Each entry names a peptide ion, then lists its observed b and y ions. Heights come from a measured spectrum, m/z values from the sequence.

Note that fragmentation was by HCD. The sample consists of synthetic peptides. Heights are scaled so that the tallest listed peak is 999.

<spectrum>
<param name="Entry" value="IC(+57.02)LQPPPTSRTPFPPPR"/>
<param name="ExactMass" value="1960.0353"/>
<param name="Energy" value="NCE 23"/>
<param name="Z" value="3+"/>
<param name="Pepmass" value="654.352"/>
<mz_values>274.122 387.206 466.277 515.265 527.793 612.317 626.844 675.370 710.398 723.896 787.926 844.468 924.483</mz_values>
<intensity_values>203 90 7 146 3 4 11 49 8 999 164 240 16</intensity_values>
<ann>"b(2)" "b(3)" "y(4)" "b(4)" "y(9)(2+)" "b(5)" "y(11)(2+)" "y(12)(2+)" "y(6)" "y(13)(2+)" "y(14)(2+)" "y(15)(2+)" "y(16)(2+)"</ann>
</spectrum>

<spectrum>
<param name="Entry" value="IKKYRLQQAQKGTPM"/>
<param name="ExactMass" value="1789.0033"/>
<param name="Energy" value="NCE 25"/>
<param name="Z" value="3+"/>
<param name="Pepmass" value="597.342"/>
<mz_values>242.186 247.111 465.798 529.827 693.422 710.872 721.933 732.371 772.457 774.919 838.967</mz_values>
<intensity_values>187 420 24 30 31 247 41 34 341 999 81</intensity_values>
<ann>"b(2)" "y(2)" "b(7)(2+)" "b(8)(2+)" "b(11)(2+)" "y(12)(2+)" "b(12)(2+)" "y(7)" "b(13)(2+)" "y(13)(2+)" "y(14)(2+)"</ann>
</spectrum>

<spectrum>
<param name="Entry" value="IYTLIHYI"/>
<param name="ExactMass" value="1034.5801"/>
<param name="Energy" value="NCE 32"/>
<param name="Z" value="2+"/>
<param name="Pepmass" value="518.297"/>
<mz_values>132.102 277.155 295.165 371.218 378.202 432.224 452.750 491.286 545.308 658.392 741.429 759.440 904.493 922.503</mz_values>
<intensity_values>43 233 150 27 84 999 71 32 182 131 54 508 155 202</intensity_values>
<ann>"y(1)" "b(2)" "y(2)" "b(6)(2+)" "b(3)" "y(3)" "b(7)(2+)" "b(4)" "y(4)" "y(5)" "b(6)" "y(6)" "b(7)" "y(7)"</ann>
</spectrum>

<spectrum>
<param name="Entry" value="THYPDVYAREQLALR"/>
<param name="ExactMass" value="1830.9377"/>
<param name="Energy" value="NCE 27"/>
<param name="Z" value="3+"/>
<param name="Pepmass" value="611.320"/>
<mz_values>175.119 239.114 359.240 402.177 560.317 600.383 609.851 614.257 667.365 713.325 715.891 772.878 797.423 829.420 865.952</mz_values>
<intensity_values>32 405 4 259 5 10 183 12 28 8 969 13 999 5 5</intensity_values>
<ann>"y(1)" "b(2)" "y(3)" "b(3)" "y(9)(2+)" "y(5)" "y(10)(2+)" "b(5)" "y(11)(2+)" "b(6)" "y(12)(2+)" "b(13)(2+)" "y(13)(2+)" "b(14)(2+)" "y(14)(2+)"</ann>
</spectrum>

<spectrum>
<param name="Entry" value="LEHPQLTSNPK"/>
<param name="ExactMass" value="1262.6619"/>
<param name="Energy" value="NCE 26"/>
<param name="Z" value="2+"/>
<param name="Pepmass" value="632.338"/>
<mz_values>147.113 243.134 244.166 358.208 380.193 442.745 445.241 477.246 510.759 511.275 546.288 559.285 575.796 605.304 659.372 718.388 787.431 819.436 884.484 906.468 1020.511 1021.543 1150.585</mz_values>
<intensity_values>6 30 174 18 643 115 21 6 7 999 40 4 74 24 35 28 41 18 886 17 124 77 4</intensity_values>
<ann>"y(1)" "b(2)" "y(2)" "y(3)" "b(3)" "y(8)(2+)" "y(4)" "b(4)" "b(9)(2+)" "y(9)(2+)" "y(5)" "b(10)(2+)" "y(10)(2+)" "b(5)" "y(6)" "b(6)" "y(7)" "b(7)" "y(8)" "b(8)" "b(9)" "y(9)" "y(10)"</ann>
</spectrum>

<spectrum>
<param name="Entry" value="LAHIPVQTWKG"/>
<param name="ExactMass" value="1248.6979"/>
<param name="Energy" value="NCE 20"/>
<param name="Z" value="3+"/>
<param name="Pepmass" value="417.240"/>
<mz_values>185.128 204.134 218.139 246.134 266.666 310.164 316.200 322.187 359.698 380.229 390.214 408.224 430.753 435.271 464.766 491.261 532.324 568.814 619.320 631.393 718.388 759.451 815.441 860.499</mz_values>
<intensity_values>21 241 9 77 410 140 247 264 5 248 216 87 30 459 10 999 502 45 627 522 24 43 28 11</intensity_values>
<ann>"b(2)" "y(2)" "b(4)(2+)" "y(4)(2+)" "b(5)(2+)" "y(5)(2+)" "b(6)(2+)" "b(3)" "y(6)(2+)" "b(7)(2+)" "y(3)" "y(7)(2+)" "b(8)(2+)" "b(4)" "y(8)(2+)" "y(4)" "b(5)" "y(10)(2+)" "y(5)" "b(6)" "y(6)" "b(7)" "y(7)" "b(8)"</ann>
</spectrum>

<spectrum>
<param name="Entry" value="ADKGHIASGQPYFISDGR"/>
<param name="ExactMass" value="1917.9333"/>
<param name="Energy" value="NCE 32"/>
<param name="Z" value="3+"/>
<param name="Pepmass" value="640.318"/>
<mz_values>175.119 187.071 232.140 311.669 347.167 372.188 390.704 419.214 434.199 477.738 483.244 509.247 531.770 547.283 613.302 613.794 622.331 686.836 693.368 694.352 780.400 837.421 857.415 954.468 965.480 1225.596 1226.580</mz_values>
<intensity_values>81 63 500 46 59 18 43 50 388 270 250 194 97 571 81 42 165 31 112 999 70 96 348 716 385 19 21</intensity_values>
<ann>"y(1)" "b(2)" "y(2)" "b(6)(2+)" "y(3)" "b(4)" "b(8)(2+)" "b(9)(2+)" "y(4)" "y(8)(2+)" "b(10)(2+)" "b(5)" "b(11)(2+)" "y(5)" "b(12)(2+)" "y(11)(2+)" "b(6)" "b(13)(2+)" "b(7)" "y(6)" "b(8)" "b(9)" "y(7)" "y(8)" "b(10)" "b(12)" "y(11)"</ann>
</spectrum>